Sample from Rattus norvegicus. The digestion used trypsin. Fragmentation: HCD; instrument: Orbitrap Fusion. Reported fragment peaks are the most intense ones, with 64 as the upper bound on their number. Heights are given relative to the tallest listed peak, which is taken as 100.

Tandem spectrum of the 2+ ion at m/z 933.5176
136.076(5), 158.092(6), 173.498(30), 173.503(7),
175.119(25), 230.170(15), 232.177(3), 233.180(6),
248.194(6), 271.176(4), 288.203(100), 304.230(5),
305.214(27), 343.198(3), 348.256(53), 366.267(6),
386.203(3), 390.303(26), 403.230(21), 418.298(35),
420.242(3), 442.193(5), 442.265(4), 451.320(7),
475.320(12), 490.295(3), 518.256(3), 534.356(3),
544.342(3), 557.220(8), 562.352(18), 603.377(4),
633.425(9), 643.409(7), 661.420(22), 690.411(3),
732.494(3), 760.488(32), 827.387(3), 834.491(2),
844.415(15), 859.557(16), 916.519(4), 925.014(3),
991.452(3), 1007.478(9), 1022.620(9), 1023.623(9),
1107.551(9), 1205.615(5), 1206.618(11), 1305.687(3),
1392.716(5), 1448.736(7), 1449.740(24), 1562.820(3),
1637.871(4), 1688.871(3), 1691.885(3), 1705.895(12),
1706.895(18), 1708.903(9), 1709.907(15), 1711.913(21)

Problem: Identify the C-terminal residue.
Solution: Arginine, symbol R.

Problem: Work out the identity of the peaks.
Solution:
136.08  Y immonium
158.09  y(1)-NH3
175.12  y(1)
271.18  y(2)-NH3
288.20  y(2)
305.21  cleaved tag
343.20  int. GSVV
386.20  y(3)-NH3
390.30  a(1)
403.23  y(3)
418.30  b(1)
442.19  int. PTQD
475.32  b(2)
518.26  y(4)
534.36  a(3)
544.34  b(3)-H2O
557.22  int. PTQDD
562.35  b(3)
633.43  a(4)
643.41  b(4)-H2O
661.42  b(4)
732.49  a(5)
760.49  b(5)
827.39  y(7)-NH3
844.42  y(7)
859.56  b(6)
1007.48  y(8)
1022.62  b(7)
1023.62  b(7) iso1
1205.62  y(10)
1448.74  y(13)

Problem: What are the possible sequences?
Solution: [+304.2071]-IGSVVVYPTQDDLR - high, 99%

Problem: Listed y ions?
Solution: y1, y2, y3, y4, y7, y8, y10 and y13.

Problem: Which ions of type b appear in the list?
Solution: b1, b2, b3, b4, b5, b6 and b7.

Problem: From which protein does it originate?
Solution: Transmembrane protein 132B (Tmem132b, A0A0G2K3D9), residues 262 to 275.